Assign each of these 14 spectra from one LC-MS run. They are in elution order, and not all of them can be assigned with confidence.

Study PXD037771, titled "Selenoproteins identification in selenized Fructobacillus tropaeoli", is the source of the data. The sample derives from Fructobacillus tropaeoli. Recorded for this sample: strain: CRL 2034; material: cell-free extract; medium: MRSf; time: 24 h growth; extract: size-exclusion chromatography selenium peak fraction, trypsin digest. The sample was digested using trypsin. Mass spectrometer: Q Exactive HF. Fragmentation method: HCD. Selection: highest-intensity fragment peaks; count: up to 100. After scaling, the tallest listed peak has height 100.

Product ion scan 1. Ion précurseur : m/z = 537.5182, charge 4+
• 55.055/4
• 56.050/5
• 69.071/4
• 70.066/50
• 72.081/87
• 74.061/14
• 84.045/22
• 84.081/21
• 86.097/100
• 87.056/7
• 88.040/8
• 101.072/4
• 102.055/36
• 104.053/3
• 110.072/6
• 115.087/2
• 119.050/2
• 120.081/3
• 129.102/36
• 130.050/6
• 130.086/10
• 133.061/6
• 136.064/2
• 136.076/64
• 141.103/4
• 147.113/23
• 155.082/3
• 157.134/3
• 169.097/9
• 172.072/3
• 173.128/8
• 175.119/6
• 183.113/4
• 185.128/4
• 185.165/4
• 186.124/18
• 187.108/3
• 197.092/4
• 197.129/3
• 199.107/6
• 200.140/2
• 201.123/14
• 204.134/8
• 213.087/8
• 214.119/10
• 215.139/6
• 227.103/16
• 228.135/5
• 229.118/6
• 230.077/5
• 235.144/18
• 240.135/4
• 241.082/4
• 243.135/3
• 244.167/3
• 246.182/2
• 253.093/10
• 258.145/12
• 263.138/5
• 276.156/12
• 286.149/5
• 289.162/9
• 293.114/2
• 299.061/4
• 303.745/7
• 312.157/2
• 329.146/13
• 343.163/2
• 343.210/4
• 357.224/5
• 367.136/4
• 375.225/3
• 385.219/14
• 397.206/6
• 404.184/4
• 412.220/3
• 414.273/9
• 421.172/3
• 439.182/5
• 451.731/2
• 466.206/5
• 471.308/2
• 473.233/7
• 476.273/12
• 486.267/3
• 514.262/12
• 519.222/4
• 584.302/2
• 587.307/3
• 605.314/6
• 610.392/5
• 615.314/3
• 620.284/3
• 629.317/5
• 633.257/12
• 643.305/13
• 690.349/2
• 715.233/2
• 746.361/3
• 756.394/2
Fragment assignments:
- 70.066: imm(P)
- 72.081: imm(V)
- 74.061: y_1++
- 84.045: imm(E-H2O)
- 84.081: imm(K-NH3)
- 86.097: imm(L/I)
- 88.040: imm(D)
- 102.055: imm(E)
- 129.102: y_1-H2O
- 130.086: y_1-NH3
- 136.076: imm(Y)
- 147.113: y_1
- 173.128: int TV-CO
- 183.113: int TV-H2O
- 186.124: int GK
- 199.107: int PE-CO
- 201.123: int TV
- 213.087: int PD
- 215.139: int EI-CO
- 227.103: int PE
- 229.118: int EV
- 243.135: int EI
- 258.145: y_2-H2O
- 276.156: y_2
- 286.149: b_2
- 293.114: int YE
- 357.224: a_3
- 375.225: y_3
- 385.219: b_3
- 412.220: int GKPE
- 439.182: int PEPD
- 476.273: y_4
- 486.267: a_4
- 514.262: b_4
- 584.302: b_10++
- 587.307: y_5-H2O
- 605.314: y_5
- 615.314: a_5
- 643.305: b_5
- 690.349: b_12++
- 756.394: b_6
Putative peptide: REVEEIGKPEPDYETVEK, 0.99
Mods: none; Explained intensity: 70%
Likely co-fragmented peptide: DHNVPVPIGK [z=2] - y_2 204.134, b_2 253.093, b_3 367.136, y_4 414.273, b_4 466.206, y_6 610.392

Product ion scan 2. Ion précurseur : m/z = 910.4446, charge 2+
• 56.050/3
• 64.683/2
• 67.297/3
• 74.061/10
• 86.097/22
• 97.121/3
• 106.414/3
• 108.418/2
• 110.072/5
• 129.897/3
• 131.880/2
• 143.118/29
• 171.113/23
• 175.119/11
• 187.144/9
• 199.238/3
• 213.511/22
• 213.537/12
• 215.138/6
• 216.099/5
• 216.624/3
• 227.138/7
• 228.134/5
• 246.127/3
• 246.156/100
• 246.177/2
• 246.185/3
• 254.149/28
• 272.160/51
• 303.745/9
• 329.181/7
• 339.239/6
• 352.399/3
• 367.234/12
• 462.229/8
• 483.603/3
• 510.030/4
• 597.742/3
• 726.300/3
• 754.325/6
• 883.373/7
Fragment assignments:
- 74.061: imm(T)
- 86.097: imm(L/I)
- 110.072: imm(H)
- 143.118: a_2
- 171.113: b_2
- 175.119: y_1
- 187.144: int IT-CO
- 215.138: int IT
- 216.099: int NT
- 228.134: int IN
- 246.156: y_2
- 254.149: b_3-H2O
- 272.160: b_3
- 329.181: int TIN
- 367.234: b_4-H2O
- 462.229: y_4
- 883.373: y_7
Putative peptide: GITINTSHIEYETDAR, 0.90
Mods: none; Explained intensity: 75%

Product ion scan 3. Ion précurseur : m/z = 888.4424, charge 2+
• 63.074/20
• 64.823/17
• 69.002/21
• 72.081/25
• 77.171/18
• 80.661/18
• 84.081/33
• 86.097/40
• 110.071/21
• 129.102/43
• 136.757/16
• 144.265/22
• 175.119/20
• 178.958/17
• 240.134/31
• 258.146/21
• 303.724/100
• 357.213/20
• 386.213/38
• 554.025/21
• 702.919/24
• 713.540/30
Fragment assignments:
- 72.081: imm(V)
- 84.081: imm(K-NH3)
- 175.119: y_1
- 240.134: b_2-H2O
- 258.146: b_2
- 357.213: b_3
- 386.213: y_4
Putative peptide: EKVGVMFGNPETTPGGR, 0.90
Mods: none; Explained intensity: 31%

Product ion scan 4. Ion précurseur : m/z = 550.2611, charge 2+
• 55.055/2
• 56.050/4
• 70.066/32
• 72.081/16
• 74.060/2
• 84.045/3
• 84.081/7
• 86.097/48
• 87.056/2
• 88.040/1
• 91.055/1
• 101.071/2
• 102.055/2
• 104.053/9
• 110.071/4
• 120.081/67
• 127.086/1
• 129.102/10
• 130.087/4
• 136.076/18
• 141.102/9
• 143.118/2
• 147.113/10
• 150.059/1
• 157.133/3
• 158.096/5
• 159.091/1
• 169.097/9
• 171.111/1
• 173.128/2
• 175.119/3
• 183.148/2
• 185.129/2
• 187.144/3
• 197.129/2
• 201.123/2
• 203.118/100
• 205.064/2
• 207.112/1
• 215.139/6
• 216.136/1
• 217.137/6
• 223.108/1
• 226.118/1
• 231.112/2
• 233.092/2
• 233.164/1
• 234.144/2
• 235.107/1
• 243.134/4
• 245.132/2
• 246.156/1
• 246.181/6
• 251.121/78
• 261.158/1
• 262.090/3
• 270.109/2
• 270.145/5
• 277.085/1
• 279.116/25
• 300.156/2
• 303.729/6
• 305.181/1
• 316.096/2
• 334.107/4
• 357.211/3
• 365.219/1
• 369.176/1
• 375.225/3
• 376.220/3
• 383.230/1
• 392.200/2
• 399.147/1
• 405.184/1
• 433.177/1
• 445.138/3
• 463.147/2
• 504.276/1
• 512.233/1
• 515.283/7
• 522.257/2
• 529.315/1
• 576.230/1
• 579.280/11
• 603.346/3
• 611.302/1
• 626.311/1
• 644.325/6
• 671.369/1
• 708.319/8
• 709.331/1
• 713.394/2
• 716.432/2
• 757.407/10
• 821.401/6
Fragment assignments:
- 72.081: imm(V)
- 84.045: imm(E-H2O)
- 84.081: imm(K-NH3)
- 86.097: imm(L/I)
- 102.055: imm(E)
- 104.053: imm(M)
- 120.081: imm(F)
- 129.102: y_1-H2O
- 130.087: y_1-NH3
- 147.113: y_1
- 205.064: int GM(+15.99)
- 215.139: int LE-CO
- 217.137: int ML-CO
- 243.134: int LE
- 245.132: int ML
- 246.181: y_2
- 251.121: a_2
- 277.085: int M(+15.99)E
- 279.116: b_2
- 300.156: int LEG
- 316.096: int EGM(+15.99)-H2O
- 334.107: int EGM(+15.99)
- 357.211: y_3-H2O
- 375.225: y_3
- 392.200: b_3
- 433.177: int GM(+15.99)EV
- 463.147: int EGM(+15.99)E
- 515.283: y_5-CH4SO
- 522.257: y_4
- 579.280: y_5
- 644.325: y_6-CH4SO
- 708.319: y_6
- 757.407: y_7-CH4SO
- 821.401: y_7
Putative peptide: FMLEGM(+15.99)EVK, 0.99
Mods: oxidation on M6; Explained intensity: 57%

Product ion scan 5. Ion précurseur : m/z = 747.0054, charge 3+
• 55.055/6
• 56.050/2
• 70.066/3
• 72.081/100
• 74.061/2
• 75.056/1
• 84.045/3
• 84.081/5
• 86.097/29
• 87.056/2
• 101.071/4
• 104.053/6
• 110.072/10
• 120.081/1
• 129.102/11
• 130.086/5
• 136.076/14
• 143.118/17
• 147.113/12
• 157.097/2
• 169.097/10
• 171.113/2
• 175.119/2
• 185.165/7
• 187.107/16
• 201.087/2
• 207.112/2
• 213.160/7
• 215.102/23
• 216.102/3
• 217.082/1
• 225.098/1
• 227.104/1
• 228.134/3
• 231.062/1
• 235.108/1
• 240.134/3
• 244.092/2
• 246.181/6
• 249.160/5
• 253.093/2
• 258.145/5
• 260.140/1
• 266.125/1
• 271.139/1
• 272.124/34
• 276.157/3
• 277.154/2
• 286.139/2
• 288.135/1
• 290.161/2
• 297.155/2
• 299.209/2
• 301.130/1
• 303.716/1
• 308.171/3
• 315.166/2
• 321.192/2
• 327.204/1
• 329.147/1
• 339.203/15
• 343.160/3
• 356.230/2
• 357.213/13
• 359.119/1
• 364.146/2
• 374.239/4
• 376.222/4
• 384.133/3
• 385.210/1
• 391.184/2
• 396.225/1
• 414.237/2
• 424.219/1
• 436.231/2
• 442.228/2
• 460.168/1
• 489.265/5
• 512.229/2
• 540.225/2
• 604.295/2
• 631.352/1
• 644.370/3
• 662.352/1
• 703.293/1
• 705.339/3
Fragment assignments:
- 72.081: imm(V)
- 74.061: y_1++
- 84.045: imm(Q-NH3)
- 84.081: imm(K-NH3)
- 86.097: imm(L/I)
- 87.056: imm(N)
- 101.071: imm(Q)
- 104.053: imm(M)
- 110.072: imm(H)
- 129.102: y_1-H2O
- 130.086: y_1-NH3
- 136.076: imm(Y)
- 143.118: int GI-CO
- 147.113: y_1
- 157.097: int GV
- 171.113: int GI
- 187.107: a_2
- 215.102: b_2
- 217.082: int TD
- 225.098: int DH-CO
- 228.134: int QV
- 231.062: int DD
- 244.092: int DQ
- 246.181: y_2
- 253.093: int DH
- 272.124: b_3
- 286.139: int DGI
- 288.135: int GVM
- 301.130: int HY
- 327.204: int GIGV
- 343.160: int DQV
- 356.230: y_3-H2O
- 357.213: y_3-NH3
- 359.119: int DDQ
- 374.239: y_3
- 384.133: int MDH
- 385.210: b_4
- 414.237: a_5
- 424.219: b_5-H2O
- 442.228: b_5
- 460.168: int TDDQ
- 489.265: y_4
- 604.295: y_5
- 705.339: y_6
Putative peptide: VDGIGVMDHYTTNMTDDQVK, 0.99
Mods: none; Explained intensity: 74%

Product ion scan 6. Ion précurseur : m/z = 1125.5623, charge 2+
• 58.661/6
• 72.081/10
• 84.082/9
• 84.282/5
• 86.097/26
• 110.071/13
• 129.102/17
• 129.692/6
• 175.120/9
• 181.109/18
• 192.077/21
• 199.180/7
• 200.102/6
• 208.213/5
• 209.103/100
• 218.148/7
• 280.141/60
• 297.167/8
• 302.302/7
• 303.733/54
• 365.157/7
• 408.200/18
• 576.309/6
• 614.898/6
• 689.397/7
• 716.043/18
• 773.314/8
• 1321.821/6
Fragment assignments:
- 72.081: imm(V)
- 86.097: imm(L/I)
- 110.071: imm(H)
- 175.120: y_1
- 181.109: a_2
- 200.102: int AQ
- 209.103: b_2
- 280.141: b_3
- 408.200: b_4
- 576.309: y_6
- 689.397: y_7
- 773.314: b_7
Putative peptide: AHAQSYDLVLNGYELGSGSIR, 0.90
Mods: none; Explained intensity: 60%

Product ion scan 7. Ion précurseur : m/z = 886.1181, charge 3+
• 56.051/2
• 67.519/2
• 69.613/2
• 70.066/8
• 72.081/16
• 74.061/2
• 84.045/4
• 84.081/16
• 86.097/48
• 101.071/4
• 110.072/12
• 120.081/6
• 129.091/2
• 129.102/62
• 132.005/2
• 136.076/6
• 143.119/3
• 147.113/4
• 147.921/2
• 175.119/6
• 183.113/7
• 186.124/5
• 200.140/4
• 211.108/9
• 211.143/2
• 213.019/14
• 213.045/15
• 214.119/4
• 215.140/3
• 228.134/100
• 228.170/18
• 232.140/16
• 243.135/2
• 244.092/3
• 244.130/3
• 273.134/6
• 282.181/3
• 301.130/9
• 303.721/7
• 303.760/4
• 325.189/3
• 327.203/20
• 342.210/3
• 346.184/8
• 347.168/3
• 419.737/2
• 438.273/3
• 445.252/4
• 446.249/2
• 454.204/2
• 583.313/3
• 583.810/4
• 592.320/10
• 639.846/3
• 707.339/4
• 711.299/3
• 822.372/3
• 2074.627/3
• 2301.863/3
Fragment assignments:
- 70.066: imm(P)
- 72.081: imm(V)
- 74.061: imm(T)
- 84.045: imm(E-H2O)
- 84.081: imm(K-NH3)
- 86.097: imm(L/I)
- 101.071: imm(Q)
- 110.072: imm(H)
- 120.081: imm(F)
- 175.119: y_1
- 186.124: int NV-CO
- 200.140: a_2
- 211.108: b_2-NH3
- 211.143: int PL
- 214.119: int NV
- 215.140: int LT
- 228.134: b_2
- 228.170: int VK
- 232.140: y_2
- 243.135: int EL
- 244.092: int DQ
- 327.203: b_3
- 346.184: y_3
- 438.273: b_4-NH3
- 445.252: y_4
- 592.320: y_5
- 639.846: b_11++
- 822.372: y_7
Putative peptide: LNVKPLM(+15.99)SHELTLDQVDDFVNGR, 0.99
Mods: oxidation on M7; Explained intensity: 64%

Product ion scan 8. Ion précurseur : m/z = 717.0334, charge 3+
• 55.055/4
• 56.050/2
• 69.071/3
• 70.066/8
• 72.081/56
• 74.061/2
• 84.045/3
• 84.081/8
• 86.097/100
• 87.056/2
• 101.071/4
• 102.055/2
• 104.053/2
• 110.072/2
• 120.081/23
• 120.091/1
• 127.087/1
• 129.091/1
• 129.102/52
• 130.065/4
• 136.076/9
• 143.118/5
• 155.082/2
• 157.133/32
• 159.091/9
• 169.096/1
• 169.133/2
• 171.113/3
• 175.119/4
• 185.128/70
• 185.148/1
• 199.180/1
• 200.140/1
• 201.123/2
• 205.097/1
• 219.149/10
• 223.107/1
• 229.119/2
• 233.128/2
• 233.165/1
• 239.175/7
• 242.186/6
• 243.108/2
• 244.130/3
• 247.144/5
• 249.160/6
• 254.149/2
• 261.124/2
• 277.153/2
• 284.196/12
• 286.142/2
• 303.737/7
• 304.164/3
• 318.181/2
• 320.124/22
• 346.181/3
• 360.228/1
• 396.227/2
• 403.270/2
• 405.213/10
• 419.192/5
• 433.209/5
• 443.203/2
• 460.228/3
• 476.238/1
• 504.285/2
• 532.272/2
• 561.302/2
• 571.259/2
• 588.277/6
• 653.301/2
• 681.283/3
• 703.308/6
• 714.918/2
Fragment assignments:
- 70.066: imm(P)
- 72.081: imm(V)
- 84.045: imm(Q-NH3)
- 84.081: imm(K-NH3)
- 86.097: imm(L/I)
- 87.056: imm(N)
- 101.071: imm(Q)
- 120.081: imm(F)
- 136.076: imm(Y)
- 143.118: int AV-CO
- 157.133: a_2
- 159.091: imm(W)
- 171.113: int AV
- 175.119: y_1
- 185.128: b_2
- 201.123: int DL-CO
- 205.097: int FG
- 219.149: int VF-CO
- 229.119: int DL
- 233.128: int PY-CO
- 242.186: int LK
- 243.108: int QN
- 247.144: int VF
- 261.124: int PY
- 284.196: b_3
- 304.164: int VFG
- 318.181: int AVF
- 320.124: int FGD
- 346.181: y_3
- 419.192: int VFGD
- 433.209: int FGDL
- 443.203: y_4-NH3
- 460.228: y_4
- 571.259: y_5-NH3
- 588.277: y_5
- 653.301: y_11++
- 703.308: y_6
Putative peptide: IAVFGDLKPYGWVDQNGNR, 0.90
Mods: none; Explained intensity: 76%

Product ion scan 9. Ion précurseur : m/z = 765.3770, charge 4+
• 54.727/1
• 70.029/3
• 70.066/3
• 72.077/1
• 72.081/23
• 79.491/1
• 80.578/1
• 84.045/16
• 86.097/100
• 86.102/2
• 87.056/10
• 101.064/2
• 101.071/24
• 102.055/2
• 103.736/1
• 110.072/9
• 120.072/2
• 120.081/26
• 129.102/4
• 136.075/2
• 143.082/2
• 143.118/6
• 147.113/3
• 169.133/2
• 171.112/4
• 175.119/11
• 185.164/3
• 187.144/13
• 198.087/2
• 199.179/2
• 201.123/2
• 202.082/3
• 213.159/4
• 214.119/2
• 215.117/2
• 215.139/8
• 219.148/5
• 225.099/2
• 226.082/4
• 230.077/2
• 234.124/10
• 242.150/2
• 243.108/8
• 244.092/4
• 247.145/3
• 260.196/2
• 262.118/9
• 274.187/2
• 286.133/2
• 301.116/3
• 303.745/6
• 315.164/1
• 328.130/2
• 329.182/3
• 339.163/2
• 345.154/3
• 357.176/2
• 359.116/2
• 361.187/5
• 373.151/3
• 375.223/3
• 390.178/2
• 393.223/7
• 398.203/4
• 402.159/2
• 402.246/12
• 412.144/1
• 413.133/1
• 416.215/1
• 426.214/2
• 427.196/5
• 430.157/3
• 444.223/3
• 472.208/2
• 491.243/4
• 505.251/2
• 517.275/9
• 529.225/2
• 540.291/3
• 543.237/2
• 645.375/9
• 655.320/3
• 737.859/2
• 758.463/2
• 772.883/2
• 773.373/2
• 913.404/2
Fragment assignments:
- 72.081: imm(V)
- 84.045: imm(E-H2O)
- 86.097: imm(L/I)
- 87.056: imm(N)
- 101.071: imm(Q)
- 102.055: imm(E)
- 110.072: imm(H)
- 120.081: imm(F)
- 143.082: b_2
- 143.118: int GL-CO
- 171.112: int GL
- 175.119: y_1
- 202.082: int SN
- 219.148: int FV-CO
- 226.082: int NE-H2O
- 230.077: int DN
- 234.124: int NF-CO
- 242.150: int LQ
- 243.108: int QN
- 244.092: int NE
- 247.145: int FV
- 262.118: int NF
- 274.187: y_2
- 301.116: int ADN
- 357.176: int NEL
- 361.187: int NFV
- 390.178: int QNF
- 393.223: b_4
- 402.246: y_3
- 430.157: int ADNE
- 517.275: y_4
- 540.291: b_5
- 645.375: y_5
- 655.320: b_6
- 758.463: y_6
- 772.883: y_13++
- 913.404: b_9
Putative peptide: AAIHFDSNGLQNFVADNELDEIKDQVR, 0.90
Mods: none; Explained intensity: 73%

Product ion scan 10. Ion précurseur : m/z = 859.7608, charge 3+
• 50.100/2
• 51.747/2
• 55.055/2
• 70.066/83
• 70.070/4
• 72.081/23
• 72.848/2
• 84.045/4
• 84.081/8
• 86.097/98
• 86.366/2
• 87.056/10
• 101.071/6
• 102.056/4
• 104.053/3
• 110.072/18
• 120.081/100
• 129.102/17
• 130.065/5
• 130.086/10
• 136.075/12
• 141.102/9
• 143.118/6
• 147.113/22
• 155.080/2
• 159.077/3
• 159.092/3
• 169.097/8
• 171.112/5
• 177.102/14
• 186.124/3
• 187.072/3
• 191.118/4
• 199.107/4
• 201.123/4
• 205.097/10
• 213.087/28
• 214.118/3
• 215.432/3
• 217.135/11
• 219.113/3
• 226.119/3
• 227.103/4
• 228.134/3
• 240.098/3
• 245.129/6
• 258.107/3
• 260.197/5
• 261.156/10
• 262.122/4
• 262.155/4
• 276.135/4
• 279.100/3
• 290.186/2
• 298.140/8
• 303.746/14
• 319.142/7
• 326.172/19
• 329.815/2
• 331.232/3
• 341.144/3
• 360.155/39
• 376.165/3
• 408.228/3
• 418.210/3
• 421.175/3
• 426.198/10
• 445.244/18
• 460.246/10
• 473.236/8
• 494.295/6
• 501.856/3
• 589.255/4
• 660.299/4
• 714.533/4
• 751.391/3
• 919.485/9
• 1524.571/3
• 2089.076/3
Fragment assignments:
- 70.066: imm(P)
- 72.081: imm(V)
- 84.045: imm(E-H2O)
- 84.081: imm(K-NH3)
- 86.097: imm(L/I)
- 87.056: imm(N)
- 101.071: imm(Q)
- 102.056: imm(E)
- 104.053: imm(M)
- 110.072: imm(H)
- 120.081: imm(F)
- 129.102: y_1-H2O
- 130.086: y_1-NH3
- 136.075: imm(Y)
- 141.102: int PA-CO
- 143.118: int GL-CO
- 147.113: y_1
- 159.077: int DA-CO
- 159.092: imm(W)
- 169.097: int PA
- 171.112: int GL
- 177.102: a_2
- 186.124: int NV-CO
- 187.072: int DA
- 191.118: int AF-CO
- 205.097: b_2
- 214.118: int NV
- 219.113: int AF
- 240.098: int EQ-H2O
- 258.107: int EQ
- 260.197: y_2
- 276.135: int AFG
- 298.140: int PAE
- 319.142: b_3
- 331.232: y_3
- 418.210: b_4
- 426.198: int PAEQ
- 460.246: y_8++
- 494.295: y_4
- 660.299: int PAEQYA
- 751.391: y_6
- 919.485: y_8
Putative peptide: GFNVLHPM(+15.99)GWDAFGLPAEQYALK, 0.90
Mods: oxidation on M8; Explained intensity: 70%

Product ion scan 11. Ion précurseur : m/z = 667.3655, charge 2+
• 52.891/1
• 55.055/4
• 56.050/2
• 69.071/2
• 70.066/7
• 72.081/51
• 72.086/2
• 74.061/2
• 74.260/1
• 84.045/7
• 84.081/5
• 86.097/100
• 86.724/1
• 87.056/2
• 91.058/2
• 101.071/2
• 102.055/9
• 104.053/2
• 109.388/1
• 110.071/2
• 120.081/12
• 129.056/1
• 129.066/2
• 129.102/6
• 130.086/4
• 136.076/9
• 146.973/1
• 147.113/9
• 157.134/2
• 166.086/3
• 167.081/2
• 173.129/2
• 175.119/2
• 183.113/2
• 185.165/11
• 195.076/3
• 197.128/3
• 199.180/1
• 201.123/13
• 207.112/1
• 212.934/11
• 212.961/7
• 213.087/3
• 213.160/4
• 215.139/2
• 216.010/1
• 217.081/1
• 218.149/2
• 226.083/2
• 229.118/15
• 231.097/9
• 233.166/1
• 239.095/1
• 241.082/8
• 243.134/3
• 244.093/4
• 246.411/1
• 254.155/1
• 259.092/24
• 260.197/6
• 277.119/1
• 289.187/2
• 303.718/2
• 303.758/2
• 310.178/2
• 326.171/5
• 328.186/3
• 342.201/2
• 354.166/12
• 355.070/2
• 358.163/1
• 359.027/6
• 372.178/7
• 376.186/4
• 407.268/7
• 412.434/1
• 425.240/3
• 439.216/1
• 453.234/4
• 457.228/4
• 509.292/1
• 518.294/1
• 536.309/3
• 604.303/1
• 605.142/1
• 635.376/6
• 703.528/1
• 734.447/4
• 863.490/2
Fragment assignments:
- 72.081: imm(V)
- 84.045: imm(E-H2O)
- 84.081: imm(K-NH3)
- 86.097: imm(L/I)
- 102.055: a_1
- 120.081: imm(F)
- 129.102: y_1-H2O
- 130.086: y_1-NH3
- 147.113: y_1
- 185.165: int LV-CO
- 201.123: int VE-CO
- 213.160: int LV
- 215.139: int EL-CO
- 229.118: int VE
- 231.097: a_2
- 241.082: b_2-H2O
- 243.134: int EL
- 259.092: b_2
- 260.197: y_2
- 277.119: int EF
- 310.178: int VEV-H2O
- 328.186: int VEV
- 342.201: int ELV
- 354.166: b_3-H2O
- 372.178: b_3
- 376.186: int VEF
- 407.268: y_3
- 453.234: b_4-H2O
- 457.228: int EVVE
- 518.294: y_4-H2O
- 536.309: y_4
- 635.376: y_5
- 734.447: y_6
- 863.490: y_7
Putative peptide: EELVEVVEFLK, 0.99
Mods: none; Explained intensity: 73%

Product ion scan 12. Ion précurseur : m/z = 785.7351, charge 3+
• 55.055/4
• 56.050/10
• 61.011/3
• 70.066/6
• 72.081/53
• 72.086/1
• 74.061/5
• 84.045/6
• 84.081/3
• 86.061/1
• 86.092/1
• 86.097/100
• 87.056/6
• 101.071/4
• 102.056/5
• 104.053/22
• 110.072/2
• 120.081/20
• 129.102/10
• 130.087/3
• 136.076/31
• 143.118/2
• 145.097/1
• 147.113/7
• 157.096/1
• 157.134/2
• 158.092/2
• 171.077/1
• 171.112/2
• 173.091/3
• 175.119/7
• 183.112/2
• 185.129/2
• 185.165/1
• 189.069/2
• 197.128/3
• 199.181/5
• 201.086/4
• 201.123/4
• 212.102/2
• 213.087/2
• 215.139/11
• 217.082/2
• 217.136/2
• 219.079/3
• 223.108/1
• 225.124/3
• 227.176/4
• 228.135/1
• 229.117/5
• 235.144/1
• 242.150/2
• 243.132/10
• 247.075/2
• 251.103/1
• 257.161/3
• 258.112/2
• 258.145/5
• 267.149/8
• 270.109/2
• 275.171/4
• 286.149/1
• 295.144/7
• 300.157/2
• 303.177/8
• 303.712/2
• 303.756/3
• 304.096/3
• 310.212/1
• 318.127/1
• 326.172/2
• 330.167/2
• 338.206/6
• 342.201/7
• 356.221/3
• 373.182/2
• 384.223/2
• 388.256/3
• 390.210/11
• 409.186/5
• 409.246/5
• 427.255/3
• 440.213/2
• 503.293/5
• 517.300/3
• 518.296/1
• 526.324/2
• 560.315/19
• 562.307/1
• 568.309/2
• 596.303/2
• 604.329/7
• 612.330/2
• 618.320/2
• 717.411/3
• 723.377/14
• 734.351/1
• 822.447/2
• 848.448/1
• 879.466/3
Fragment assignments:
- 72.081: imm(V)
- 74.061: y_1++
- 84.045: imm(E-H2O)
- 84.081: imm(K-NH3)
- 86.097: imm(L/I)
- 101.071: imm(Q)
- 102.056: a_1
- 104.053: imm(M)
- 129.102: y_1-H2O
- 130.087: y_1-NH3
- 136.076: imm(Y)
- 143.118: int AV-CO
- 145.097: int TA-CO
- 147.113: y_1
- 157.134: int LA-CO
- 171.112: int AV
- 173.091: int TA
- 183.112: int VT-H2O
- 185.129: int LA
- 199.181: int LL-CO
- 201.086: int AE
- 201.123: int VT
- 215.139: a_2
- 217.082: int TD
- 223.108: int SY-CO
- 225.124: b_2-H2O
- 227.176: int LL
- 242.150: int IQ
- 243.132: b_2
- 251.103: int SY
- 257.161: y_2-H2O
- 258.145: y_2-NH3
- 275.171: y_2
- 318.127: int TDT
- 330.167: int DTL
- 338.206: b_3-H2O
- 356.221: b_3
- 388.256: y_3
- 409.246: b_4-H2O
- 427.255: b_4
- 517.300: y_4
- 526.324: b_5
- 604.329: y_5
- 717.411: y_6
- 848.448: y_7
Putative peptide: ELLAVTDTLTAESYMLSEIQK, 0.99
Mods: none; Explained intensity: 63%

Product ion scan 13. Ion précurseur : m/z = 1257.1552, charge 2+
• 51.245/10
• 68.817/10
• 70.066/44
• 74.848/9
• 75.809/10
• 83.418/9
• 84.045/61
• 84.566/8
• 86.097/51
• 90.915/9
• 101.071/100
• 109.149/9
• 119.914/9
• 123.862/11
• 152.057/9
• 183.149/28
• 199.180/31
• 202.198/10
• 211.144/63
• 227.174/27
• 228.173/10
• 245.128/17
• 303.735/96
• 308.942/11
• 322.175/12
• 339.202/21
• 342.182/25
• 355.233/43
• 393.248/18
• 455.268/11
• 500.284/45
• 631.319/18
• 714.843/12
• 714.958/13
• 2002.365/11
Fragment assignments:
- 70.066: imm(P)
- 84.045: imm(E-H2O)
- 86.097: imm(L/I)
- 101.071: imm(Q)
- 199.180: a_2
- 227.174: b_2
- 339.202: int LQP
- 342.182: int PIM
- 355.233: b_3
- 500.284: y_4
- 631.319: y_5
Putative peptide: LLQPIMPFVSEAIWQEMPQQK, 0.60

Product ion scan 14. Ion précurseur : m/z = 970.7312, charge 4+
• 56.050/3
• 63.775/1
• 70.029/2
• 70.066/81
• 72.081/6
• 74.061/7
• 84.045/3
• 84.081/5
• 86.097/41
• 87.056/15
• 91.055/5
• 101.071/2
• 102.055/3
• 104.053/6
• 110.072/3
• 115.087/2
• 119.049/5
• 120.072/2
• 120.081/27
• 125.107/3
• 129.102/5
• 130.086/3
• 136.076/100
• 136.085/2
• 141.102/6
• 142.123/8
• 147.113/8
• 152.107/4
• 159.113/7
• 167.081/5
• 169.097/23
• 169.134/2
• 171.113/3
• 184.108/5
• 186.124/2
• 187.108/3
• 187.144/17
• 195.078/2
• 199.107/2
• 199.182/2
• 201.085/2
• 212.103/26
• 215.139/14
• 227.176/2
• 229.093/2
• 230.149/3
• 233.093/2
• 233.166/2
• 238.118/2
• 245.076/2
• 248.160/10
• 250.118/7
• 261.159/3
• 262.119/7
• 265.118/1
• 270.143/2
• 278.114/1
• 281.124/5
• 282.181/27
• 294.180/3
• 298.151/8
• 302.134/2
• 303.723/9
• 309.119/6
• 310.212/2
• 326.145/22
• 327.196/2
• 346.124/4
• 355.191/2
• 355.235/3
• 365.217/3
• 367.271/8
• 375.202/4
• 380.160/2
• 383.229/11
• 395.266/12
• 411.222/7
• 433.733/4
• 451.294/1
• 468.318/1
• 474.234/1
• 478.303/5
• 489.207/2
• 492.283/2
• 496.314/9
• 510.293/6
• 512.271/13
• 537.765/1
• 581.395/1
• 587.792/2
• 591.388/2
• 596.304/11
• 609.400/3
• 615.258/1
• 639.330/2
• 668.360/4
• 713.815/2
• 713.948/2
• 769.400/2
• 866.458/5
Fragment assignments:
- 70.066: imm(P)
- 72.081: imm(V)
- 74.061: y_1++
- 84.045: imm(E-H2O)
- 84.081: imm(K-NH3)
- 86.097: imm(L/I)
- 87.056: imm(N)
- 102.055: imm(E)
- 104.053: imm(M)
- 110.072: imm(H)
- 120.081: imm(F)
- 129.102: y_1-H2O
- 130.086: y_1-NH3
- 136.076: imm(Y)
- 141.102: int PA-CO
- 147.113: y_1
- 169.097: int PA
- 171.113: int TP-CO
- 184.108: int PN-CO
- 187.144: a_2
- 199.107: int TP
- 199.182: int LI-CO
- 201.085: int AE
- 212.103: int PN
- 215.139: b_2
- 227.176: int LI
- 229.093: int NN
- 230.149: y_2-H2O
- 233.093: int TM
- 233.166: int LF-CO
- 245.076: int DE
- 248.160: y_2
- 250.118: int NY-CO
- 261.159: int LF
- 262.119: int FN
- 265.118: int TY
- 270.143: int TPA
- 278.114: int NY
- 282.181: int PAL
- 294.180: b_3-H2O
- 302.134: int AET
- 326.145: int PNN
- 346.124: int DET
- 355.235: a_4
- 365.217: b_4-H2O
- 375.202: int LFN
- 383.229: b_4
- 395.266: int PALI
- 411.222: y_3
- 433.733: y_8++
- 468.318: a_5
- 478.303: b_5-H2O
- 489.207: int NYPN
- 496.314: b_5
- 510.293: int PALID
- 512.271: y_4
- 587.792: y_11-NH3++
- 591.388: b_6-H2O
- 596.304: y_11++
- 609.400: b_6
- 639.330: int PALIDE
- 668.360: y_6
- 769.400: y_7
- 866.458: y_8
Putative peptide: LTPALIDETMAETTEDVHAILFNYPNNPTGVTYTK, 0.90
Mods: none; Explained intensity: 84%